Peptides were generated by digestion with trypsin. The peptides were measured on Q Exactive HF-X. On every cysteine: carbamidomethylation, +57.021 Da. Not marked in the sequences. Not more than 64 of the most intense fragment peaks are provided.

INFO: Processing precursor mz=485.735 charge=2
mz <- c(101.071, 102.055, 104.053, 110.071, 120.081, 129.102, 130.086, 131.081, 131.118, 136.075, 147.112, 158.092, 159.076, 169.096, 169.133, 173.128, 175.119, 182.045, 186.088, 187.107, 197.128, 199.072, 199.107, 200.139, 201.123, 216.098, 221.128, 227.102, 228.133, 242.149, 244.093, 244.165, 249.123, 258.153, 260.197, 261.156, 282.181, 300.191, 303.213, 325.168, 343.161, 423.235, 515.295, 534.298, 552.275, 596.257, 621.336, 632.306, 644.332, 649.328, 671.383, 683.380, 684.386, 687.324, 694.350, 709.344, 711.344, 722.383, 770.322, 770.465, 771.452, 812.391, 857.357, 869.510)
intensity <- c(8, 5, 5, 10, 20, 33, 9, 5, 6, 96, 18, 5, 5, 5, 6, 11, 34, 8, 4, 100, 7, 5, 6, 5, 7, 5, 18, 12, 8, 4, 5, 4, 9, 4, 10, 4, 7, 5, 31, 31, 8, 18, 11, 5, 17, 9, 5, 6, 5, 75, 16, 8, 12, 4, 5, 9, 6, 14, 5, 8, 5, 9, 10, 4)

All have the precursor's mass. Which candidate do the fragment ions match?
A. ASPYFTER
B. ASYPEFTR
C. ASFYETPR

Option: B; peptide: ASYPEFTR.

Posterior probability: 99%
Marked peaks:
- imm. E, 102.06
- imm. F, 120.08
- a2, 131.08
- imm. Y, 136.08
- y1-NH3, 158.09
- b2, 159.08
- y1, 175.12
- y2-H2O, 258.15
- y5^2, 325.17
- y3, 423.24
- y4, 552.28
- y5-NH3, 632.31
- y5, 649.33
- y6, 812.39